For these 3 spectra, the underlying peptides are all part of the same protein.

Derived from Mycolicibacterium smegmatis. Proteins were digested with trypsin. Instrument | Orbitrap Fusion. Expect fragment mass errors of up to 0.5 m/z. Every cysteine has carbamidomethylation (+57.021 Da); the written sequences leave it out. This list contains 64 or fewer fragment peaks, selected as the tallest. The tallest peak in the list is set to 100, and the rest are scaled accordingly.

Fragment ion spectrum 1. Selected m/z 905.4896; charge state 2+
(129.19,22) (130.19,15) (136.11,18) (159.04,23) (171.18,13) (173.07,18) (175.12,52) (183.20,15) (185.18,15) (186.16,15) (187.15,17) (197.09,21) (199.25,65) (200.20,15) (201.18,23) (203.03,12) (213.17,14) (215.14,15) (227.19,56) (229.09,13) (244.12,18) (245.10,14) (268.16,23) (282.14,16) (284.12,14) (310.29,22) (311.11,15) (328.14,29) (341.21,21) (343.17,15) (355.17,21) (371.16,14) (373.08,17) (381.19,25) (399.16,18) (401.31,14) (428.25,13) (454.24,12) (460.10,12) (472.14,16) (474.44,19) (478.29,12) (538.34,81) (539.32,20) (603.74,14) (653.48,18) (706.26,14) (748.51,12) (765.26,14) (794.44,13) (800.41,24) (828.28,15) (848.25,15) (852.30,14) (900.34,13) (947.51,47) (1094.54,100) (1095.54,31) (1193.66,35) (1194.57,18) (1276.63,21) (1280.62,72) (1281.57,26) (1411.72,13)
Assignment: ILTAMSVFFFDHLLR (confidence 0.99)
What each peak is: y8+ (1094.54); y4+ (538.34); y10+ (1280.62); a2+ (199.25); b2+ (227.19); y1+ (175.12); y7+ (947.51); y9+ (1193.66); y8+ isotope (1095.54); b3+ (328.14); y10+ isotope (1281.57); b4-H2O+ (381.19); y6+ (800.41); b3-H2O+ (310.29); y4+ isotope (539.32); y7++ (474.44); b4+ (399.16); y9+ isotope (1194.57); y5+ (653.48); a4+ (371.16); y11++ (706.26); y3+ (401.31); y11+ (1411.72)

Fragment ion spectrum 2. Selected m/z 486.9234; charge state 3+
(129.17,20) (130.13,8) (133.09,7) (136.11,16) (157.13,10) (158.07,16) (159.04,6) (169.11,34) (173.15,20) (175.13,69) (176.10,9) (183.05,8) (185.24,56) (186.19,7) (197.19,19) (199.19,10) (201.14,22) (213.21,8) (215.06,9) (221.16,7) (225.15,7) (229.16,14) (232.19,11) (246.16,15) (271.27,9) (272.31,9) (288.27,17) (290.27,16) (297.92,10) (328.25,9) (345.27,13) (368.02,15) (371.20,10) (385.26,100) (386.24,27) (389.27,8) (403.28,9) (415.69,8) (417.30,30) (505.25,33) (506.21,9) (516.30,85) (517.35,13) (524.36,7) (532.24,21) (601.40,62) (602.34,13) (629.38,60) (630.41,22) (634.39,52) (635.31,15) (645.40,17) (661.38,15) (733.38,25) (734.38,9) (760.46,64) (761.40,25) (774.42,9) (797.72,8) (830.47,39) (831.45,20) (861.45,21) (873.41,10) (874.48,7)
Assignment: RLDMLPVECVAR (confidence 0.99)
What each peak is: b3+ (385.26); b4+ (516.30); y1+ (175.13); a5+ (601.40); b5+ (629.38); y5+ (634.39); y7+ (830.47); y4+ (505.25); b3+ isotope (386.24); y6+ (733.38); b5+ isotope (630.41); y3++ (173.15); a1+ (129.17); y7+ isotope (831.45); y5+ isotope (635.31); y2+ (246.16); y2-NH3+ (229.16); y3+ (345.27); b4+ isotope (517.35); y1-H2O+ (157.13); y6+ isotope (734.38); y3-NH3+ (328.25); y4+ isotope (506.21); y7++ (415.69)

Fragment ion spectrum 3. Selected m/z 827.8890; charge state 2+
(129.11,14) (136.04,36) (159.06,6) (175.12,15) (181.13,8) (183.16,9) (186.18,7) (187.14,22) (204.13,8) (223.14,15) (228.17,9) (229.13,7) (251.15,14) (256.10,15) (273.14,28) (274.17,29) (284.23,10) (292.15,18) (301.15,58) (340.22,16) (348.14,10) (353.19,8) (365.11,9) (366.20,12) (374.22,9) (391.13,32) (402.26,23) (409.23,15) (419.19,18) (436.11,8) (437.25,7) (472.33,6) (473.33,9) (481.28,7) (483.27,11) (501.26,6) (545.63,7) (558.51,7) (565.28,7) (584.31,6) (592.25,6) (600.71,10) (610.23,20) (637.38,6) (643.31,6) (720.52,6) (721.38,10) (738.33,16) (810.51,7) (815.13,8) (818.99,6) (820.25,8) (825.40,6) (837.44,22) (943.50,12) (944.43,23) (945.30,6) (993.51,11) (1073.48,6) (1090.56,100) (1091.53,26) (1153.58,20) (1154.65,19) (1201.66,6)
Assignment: ADSYQPGVVQNSFDK (confidence 0.99)
What each peak is: y10+ (1090.56); imm Y (136.04); y3-H2O+ (391.13); b3+ (274.17); y10+ isotope (1091.53); y7+ (837.44); b2+ (187.14); y5+ (610.23); b4-H2O+ (419.19); y6+ (738.33); y3+ (409.23); b3-H2O+ (256.10); y1-H2O+ (129.11); y9+ (993.51); y6-NH3+ (721.38); b5+ (565.28); y11-NH3+ (1201.66); y10-NH3+ (1073.48); parent-H2O++ (818.99); a2+ (159.06); y5-H2O+ (592.25)

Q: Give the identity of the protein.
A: Phosphoribosylaminoimidazole-succinocarboxamide synthase (purC, A0R4I0).

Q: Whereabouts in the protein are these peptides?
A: ILTAMSVFFFDHLLR (52-66), RLDMLPVECVAR (96-107), ADSYQPGVVQNSFDK (230-244).

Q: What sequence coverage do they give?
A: That is 42 of 299 residues, so 14%.